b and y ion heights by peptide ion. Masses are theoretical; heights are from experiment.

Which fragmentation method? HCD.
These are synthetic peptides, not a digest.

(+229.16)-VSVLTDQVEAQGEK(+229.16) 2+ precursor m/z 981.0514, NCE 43
329.239 (649)[b1] 376.276 (430)[y1] 416.271 (999)[b2] 505.318 (80)[y2]
515.339 (460)[b3] 562.340 (260)[y3] 628.423 (230)[b4] 690.398 (80)[y4]
729.471 (60)[b5] 761.435 (120)[y5] 844.498 (240)[b6] 890.478 (70)[y6]
972.556 (110)[b7] 989.547 (20)[y7] 1071.625 (40)[b8] 1117.605 (20)[y8]
1200.667 (20)[b9]

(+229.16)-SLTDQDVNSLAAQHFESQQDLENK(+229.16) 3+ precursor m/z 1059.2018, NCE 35
317.202 (200)[b1] 376.276 (733)[y1] 430.286 (133)[b2] 490.319 (466)[y2]
531.334 (133)[b3] 619.361 (333)[y3] 646.361 (599)[b4] 732.445 (466)[y4]
774.419 (200)[b5] 802.399 (200)[y11^2] 889.446 (999)[b6] 928.971 (67)[b15^2]
975.531 (266)[y6] 988.515 (400)[b7] 994.008 (67)[y15^2] 1102.558 (400)[b8]
1103.589 (333)[y7] 1189.590 (400)[b9] 1190.621 (533)[y8] 1302.674 (333)[b10]
1319.664 (400)[y9] 1373.711 (333)[b11] 1444.748 (200)[b12] 1466.732 (400)[y10]
1572.807 (200)[b13] 1603.791 (200)[y11]

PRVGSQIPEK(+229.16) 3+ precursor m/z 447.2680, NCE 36
254.161 (80)[b2] 301.689 (330)[y3^2] 313.174 (60)[b6^2] 353.230 (10)[b3]
376.276 (529)[y1] 410.251 (40)[b4] 497.283 (150)[b5] 505.318 (460)[y2]
602.371 (999)[y3] 625.342 (859)[b6] 715.455 (10)[y4] 738.426 (60)[b7]

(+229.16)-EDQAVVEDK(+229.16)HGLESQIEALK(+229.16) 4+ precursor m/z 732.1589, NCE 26
245.184 (30)[y2^2] 345.223 (20)[y4^2] 376.276 (460)[y1] 401.765 (30)[y5^2]
474.240 (20)[b2] 489.360 (380)[y2] 537.291 (50)[b10^3] 556.298 (100)[b11^3]
560.397 (509)[y3] 593.993 (140)[b12^3] 604.365 (50)[y12^3] 637.007 (250)[b13^3]
642.707 (20)[y13^3] 666.018 (130)[b14^3] 673.335 (40)[b4] 689.440 (829)[y4]
708.704 (889)[b15^3] 727.414 (110)[y11^2] 736.904 (140)[b9^2] 746.399 (999)[b16^3]
772.404 (50)[b5] 789.413 (849)[b17^3] 802.524 (260)[y5] 805.433 (110)[b10^2]
813.092 (569)[b18^3] 850.787 (160)[b19^3] 871.472 (20)[b6] 930.582 (30)[y6]
955.007 (50)[b13^2] 998.523 (30)[b14^2] 1017.614 (40)[y7] 1062.552 (60)[b15^2]
1115.542 (40)[b8] 1119.094 (40)[b16^2] 1146.657 (30)[y8] 1316.762 (20)[y10]

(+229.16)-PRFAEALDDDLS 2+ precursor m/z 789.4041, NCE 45
106.050 (72)[y1] 219.134 (116)[y2] 451.258 (637)[b6^2] 483.324 (203)[b2]
507.800 (174)[b7^2] 565.314 (507)[b8^2] 622.827 (391)[b9^2] 630.393 (87)[b3]
680.341 (130)[b10^2] 701.430 (174)[b4] 830.472 (999)[b5] 901.509 (405)[b6]
1014.593 (87)[b7] 1129.620 (203)[b8] 1244.647 (174)[b9] 1359.674 (72)[b10]

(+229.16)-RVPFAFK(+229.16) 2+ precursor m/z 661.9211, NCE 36
376.276 (350)[y1] 386.271 (799)[b1] 419.755 (20)[y5^2] 474.287 (10)[b6^2]
485.340 (190)[b2] 523.344 (200)[y2] 594.381 (180)[y3] 729.461 (50)[b4]
741.450 (90)[y4] 800.498 (60)[b5] 838.502 (999)[y5] 937.571 (490)[y6]
947.566 (150)[b6]

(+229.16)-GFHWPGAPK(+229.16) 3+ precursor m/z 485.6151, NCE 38
237.168 (130)[y2^2] 286.163 (130)[b3^2] 287.192 (70)[b1] 349.724 (130)[y5^2]
376.276 (190)[y1] 379.203 (160)[b4^2] 427.729 (70)[b5^2] 434.260 (440)[b2]
456.240 (40)[b6^2] 473.328 (999)[y2] 544.366 (110)[y3] 571.319 (949)[b3]
601.387 (280)[y4] 698.440 (340)[y5] 757.398 (60)[b4]

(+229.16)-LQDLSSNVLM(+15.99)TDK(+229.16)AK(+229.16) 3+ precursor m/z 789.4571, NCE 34
343.254 (593)[b1] 376.276 (749)[y1] 402.789 (702)[y3^2] 447.313 (250)[y2]
460.302 (359)[y4^2] 471.313 (219)[b2] 510.826 (94)[y5^2] 584.344 (47)[y6^2]
586.340 (999)[b3] 690.420 (31)[y8^2] 699.424 (375)[b4] 747.442 (47)[y9^2]
786.456 (281)[b5] 804.571 (187)[y3] 873.488 (234)[b6] 919.598 (140)[y4]
948.529 (78)[y13^2] 960.529 (62)[b13^2] 987.531 (546)[b7] 1020.645 (187)[y5]
1086.599 (359)[b8] 1199.683 (156)[b9]

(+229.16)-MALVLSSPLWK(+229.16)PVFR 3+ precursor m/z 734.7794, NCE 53
175.119 (300)[y1] 322.187 (60)[y2] 361.211 (629)[b1] 421.256 (10)[y3]
432.248 (999)[b2] 518.309 (180)[y4] 545.332 (869)[b3] 644.400 (350)[b4]
757.484 (80)[b5] 844.516 (30)[b6] 875.566 (20)[y5] 1061.646 (10)[y6]
1271.783 (10)[y8]

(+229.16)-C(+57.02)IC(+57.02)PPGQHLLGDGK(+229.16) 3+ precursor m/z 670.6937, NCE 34
376.276 (110)[y1] 390.201 (110)[b1] 433.297 (599)[y2] 484.790 (130)[y7^2]
503.285 (160)[b2] 548.324 (150)[y3] 590.284 (999)[b8^2] 605.346 (879)[y4]
625.856 (30)[y10^2] 646.826 (340)[b9^2] 663.316 (709)[b3] 674.383 (190)[y11^2]
703.368 (160)[b10^2] 718.430 (929)[y5] 731.878 (20)[b11^2] 754.398 (10)[y12^2]
760.368 (40)[b4] 789.392 (40)[b12^2] 831.514 (280)[y6] 914.443 (110)[b6]
968.573 (60)[y7] 1042.501 (430)[b7] 1179.560 (10)[b8]

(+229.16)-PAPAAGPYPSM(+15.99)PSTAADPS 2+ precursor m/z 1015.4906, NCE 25
203.103 (949)[y2] 318.130 (210)[y3] 389.167 (20)[y4] 398.260 (130)[b2]
460.204 (50)[y5] 561.251 (40)[y6] 566.350 (130)[b4] 637.387 (240)[b5]
694.409 (120)[b6] 745.336 (300)[y8] 791.461 (10)[b7] 892.372 (20)[y9]
954.525 (999)[b8] 1076.456 (100)[y11] 1138.609 (90)[b10] 1285.645 (569)[b11]
1393.594 (20)[y14] 1469.730 (20)[b13] 1570.777 (20)[b14] 1641.814 (10)[b15]
1712.852 (20)[b16] 1827.878 (40)[b17]

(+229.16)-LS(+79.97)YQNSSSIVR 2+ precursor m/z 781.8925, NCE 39
175.119 (999)[y1] 274.187 (150)[y2] 343.254 (470)[b1] 387.271 (80)[y3]
474.303 (70)[y4] 510.253 (30)[b2] 561.336 (100)[y5] 648.367 (110)[y6]
762.410 (120)[y7] 801.375 (40)[b4] 890.469 (80)[y8] 1053.532 (200)[y9]

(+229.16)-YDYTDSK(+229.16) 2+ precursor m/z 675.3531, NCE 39
376.276 (210)[y1] 393.234 (290)[b1] 463.308 (999)[y2] 508.260 (869)[b2]
578.335 (170)[y3] 671.324 (160)[b3] 679.382 (190)[y4] 772.371 (80)[b4]
842.446 (400)[y5] 887.398 (609)[b5] 957.473 (190)[y6] 974.430 (40)[b6]

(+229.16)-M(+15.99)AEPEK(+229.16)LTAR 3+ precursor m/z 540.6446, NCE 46
175.119 (999)[y1] 246.156 (170)[y2] 347.204 (110)[y3] 377.206 (70)[b1]
409.276 (160)[y5^2] 448.243 (60)[b2] 460.288 (110)[y4] 473.798 (30)[y6^2]
522.324 (639)[y7^2] 577.285 (70)[b3] 580.823 (30)[b6^2] 586.845 (90)[y8^2]
622.364 (320)[y9^2] 817.546 (50)[y5] 946.588 (30)[y6] 1043.641 (180)[y7]